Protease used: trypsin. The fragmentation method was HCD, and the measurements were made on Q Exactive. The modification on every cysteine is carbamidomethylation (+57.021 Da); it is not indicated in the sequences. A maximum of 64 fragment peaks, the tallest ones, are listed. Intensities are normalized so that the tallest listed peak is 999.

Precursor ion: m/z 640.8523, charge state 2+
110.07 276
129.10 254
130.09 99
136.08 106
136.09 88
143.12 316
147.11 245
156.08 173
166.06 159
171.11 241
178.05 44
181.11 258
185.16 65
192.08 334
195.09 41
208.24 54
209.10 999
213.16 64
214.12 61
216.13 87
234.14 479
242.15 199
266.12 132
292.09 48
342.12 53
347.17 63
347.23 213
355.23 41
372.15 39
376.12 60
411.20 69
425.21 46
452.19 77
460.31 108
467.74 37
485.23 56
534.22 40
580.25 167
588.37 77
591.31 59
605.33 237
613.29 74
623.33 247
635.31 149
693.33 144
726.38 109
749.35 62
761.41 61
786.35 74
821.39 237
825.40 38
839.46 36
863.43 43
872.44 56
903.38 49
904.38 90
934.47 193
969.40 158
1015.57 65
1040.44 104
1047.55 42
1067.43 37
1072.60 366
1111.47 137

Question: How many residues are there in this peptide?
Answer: The peptide is 12 residues long.

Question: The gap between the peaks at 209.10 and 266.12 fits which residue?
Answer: Gap of 57.02 observed, consistent with residue mass 57.02 for glycine (G).

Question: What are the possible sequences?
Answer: AHGGEQIQIISK
ID confidence: 99%

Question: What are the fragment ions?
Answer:
y1: 147.11
y2: 234.14
y3: 347.23
y4: 460.31
y5: 588.37
y9: 1015.57
y10: 1072.60
y11²⁺: 605.33
b2: 209.10
b3: 266.12
b5: 452.19
b6: 580.25
b7: 693.33
b7²⁺: 347.17
b8: 821.39
b8²⁺: 411.20
b9: 934.47
b9²⁺: 467.74
b10: 1047.55
y1-H2O: 129.10
y1-NH3: 130.09
y2-H2O: 216.13
a2: 181.11
int HG: 195.09
int QI: 242.15
int IQI: 355.23
int GGEQ: 372.15
imm(H): 110.07

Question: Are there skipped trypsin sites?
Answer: No.

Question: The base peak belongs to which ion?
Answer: m/z 209.10, ion b2, the first 2 residues (AH), charge 1+.